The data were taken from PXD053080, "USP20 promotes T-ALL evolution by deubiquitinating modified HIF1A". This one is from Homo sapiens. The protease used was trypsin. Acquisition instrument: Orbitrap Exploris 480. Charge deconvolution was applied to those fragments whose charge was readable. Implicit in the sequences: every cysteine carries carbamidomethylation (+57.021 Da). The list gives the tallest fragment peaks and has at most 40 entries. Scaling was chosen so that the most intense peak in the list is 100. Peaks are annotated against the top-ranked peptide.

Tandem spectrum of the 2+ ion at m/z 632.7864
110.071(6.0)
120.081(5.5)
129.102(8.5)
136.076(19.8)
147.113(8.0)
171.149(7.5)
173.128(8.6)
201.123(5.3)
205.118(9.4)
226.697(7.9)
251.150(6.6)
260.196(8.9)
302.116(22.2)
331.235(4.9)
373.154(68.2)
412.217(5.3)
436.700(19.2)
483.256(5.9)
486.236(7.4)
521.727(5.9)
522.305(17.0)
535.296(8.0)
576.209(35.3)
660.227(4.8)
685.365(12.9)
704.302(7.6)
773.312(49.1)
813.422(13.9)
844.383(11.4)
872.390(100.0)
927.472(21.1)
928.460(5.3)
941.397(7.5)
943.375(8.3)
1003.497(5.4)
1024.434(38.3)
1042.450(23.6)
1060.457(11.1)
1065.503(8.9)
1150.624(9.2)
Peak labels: 205.118 -> y2, 660.227 -> b5, 773.312 -> b6, 872.390 -> b7, 436.700 -> b7^2, 1060.457 -> b9, 941.397 -> b8-H2O, 1042.450 -> b9-H2O, 521.727 -> b9-H2O^2, 844.383 -> a7, 173.128 -> TV-CO internal, 201.123 -> TV internal, 110.071 -> Imm-H, 136.076 -> Imm-Y
Possible identities:
* YEHDDIVSTVS, probability 0.55
Neutral mass: 1263.558 Da